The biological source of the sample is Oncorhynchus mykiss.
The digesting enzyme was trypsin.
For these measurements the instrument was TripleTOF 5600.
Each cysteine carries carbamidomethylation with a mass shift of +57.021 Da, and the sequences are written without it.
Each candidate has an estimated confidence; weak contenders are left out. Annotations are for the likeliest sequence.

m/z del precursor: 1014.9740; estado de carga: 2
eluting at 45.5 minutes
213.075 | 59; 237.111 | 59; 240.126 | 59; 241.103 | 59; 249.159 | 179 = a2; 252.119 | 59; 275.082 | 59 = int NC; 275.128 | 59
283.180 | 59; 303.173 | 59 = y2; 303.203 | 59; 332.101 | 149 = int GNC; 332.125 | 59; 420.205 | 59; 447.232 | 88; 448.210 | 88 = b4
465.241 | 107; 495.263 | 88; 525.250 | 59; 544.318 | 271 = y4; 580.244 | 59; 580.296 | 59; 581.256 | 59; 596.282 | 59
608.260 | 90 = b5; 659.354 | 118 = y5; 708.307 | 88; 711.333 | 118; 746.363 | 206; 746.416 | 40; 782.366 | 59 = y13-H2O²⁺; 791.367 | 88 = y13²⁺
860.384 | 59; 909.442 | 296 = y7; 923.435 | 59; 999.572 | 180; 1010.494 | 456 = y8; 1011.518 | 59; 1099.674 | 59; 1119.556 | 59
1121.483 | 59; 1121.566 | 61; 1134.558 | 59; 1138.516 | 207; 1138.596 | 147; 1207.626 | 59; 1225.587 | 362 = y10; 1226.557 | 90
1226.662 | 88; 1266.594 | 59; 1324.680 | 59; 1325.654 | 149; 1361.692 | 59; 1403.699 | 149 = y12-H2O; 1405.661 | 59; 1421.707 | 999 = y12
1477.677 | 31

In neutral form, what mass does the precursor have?
2027.933 Da, obtained as 2 × (m/z − 1.00728).

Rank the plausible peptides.
YIGNCPVSQTYSDQLQR (99%)

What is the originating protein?
Mucin-2-like (A0A8K9WUY6), residues 673 to 689 (other genes whose proteins hold it: 3).

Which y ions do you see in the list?
y2, y4, y5, y7, y8, y10, y12 and y13.

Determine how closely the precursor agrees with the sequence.
Calculated m/z: 1014.9758; error: -1.8 ppm.